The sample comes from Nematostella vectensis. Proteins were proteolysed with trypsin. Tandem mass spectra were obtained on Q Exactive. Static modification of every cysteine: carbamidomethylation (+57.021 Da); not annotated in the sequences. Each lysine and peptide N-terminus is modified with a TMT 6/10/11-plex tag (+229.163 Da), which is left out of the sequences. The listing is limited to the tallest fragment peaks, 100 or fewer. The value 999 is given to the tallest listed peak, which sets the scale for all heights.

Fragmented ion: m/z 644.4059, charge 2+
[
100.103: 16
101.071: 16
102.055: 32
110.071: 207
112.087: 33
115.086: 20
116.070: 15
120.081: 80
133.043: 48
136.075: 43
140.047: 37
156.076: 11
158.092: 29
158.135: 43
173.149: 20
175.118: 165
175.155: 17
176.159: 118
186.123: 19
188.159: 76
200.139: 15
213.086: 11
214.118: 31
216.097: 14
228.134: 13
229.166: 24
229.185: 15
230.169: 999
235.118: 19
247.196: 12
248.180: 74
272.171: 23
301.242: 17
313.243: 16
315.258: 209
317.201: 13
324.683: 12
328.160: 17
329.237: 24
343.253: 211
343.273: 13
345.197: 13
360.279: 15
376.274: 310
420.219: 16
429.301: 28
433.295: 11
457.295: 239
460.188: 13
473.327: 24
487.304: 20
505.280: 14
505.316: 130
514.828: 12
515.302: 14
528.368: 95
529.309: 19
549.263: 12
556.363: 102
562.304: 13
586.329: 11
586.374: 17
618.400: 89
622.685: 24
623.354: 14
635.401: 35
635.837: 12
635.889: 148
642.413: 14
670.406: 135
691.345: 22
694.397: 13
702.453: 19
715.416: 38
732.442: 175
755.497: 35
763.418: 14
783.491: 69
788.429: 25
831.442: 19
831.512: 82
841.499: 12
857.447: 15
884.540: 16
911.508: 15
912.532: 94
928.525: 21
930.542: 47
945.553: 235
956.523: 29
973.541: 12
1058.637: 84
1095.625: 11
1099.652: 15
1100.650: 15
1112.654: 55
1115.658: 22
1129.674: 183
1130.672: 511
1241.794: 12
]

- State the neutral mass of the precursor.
  From (m/z − 1.00728) × 2 we get 1286.797 Da.

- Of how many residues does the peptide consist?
  It has 7 residues.

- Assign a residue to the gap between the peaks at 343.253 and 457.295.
  Delta = 114.042; match: asparagine (N) (residue mass 114.043).

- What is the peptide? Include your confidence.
  INVNLEK [99%]

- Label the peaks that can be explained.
  376.274 is y1, 505.316 is y2, 618.400 is y3, 732.442 is y4, 831.512 is y5, 945.553 is y6, 343.253 is b1, 457.295 is b2, 556.363 is b3, 670.406 is b4, 783.491 is b5, 912.532 is b6, 487.304 is y2-H2O, 715.416 is y4-NH3, 928.525 is y6-NH3, 315.258 is a1, 429.301 is a2, 528.368 is a3, 642.413 is a4, 755.497 is a5, 884.540 is a6, 635.401 is precursor-H2O++, 635.889 is precursor-NH3++, 328.160 is int NVN, 102.055 is E immonium, 230.169 is whole tag

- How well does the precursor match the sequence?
  A theoretical m/z of 644.4055 puts the error at +0.7 ppm.

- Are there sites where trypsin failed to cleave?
  Zero missed sites.

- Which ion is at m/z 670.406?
  Peak m/z 670.406 -> b4: the first 4 residues (INVN), charge 1+.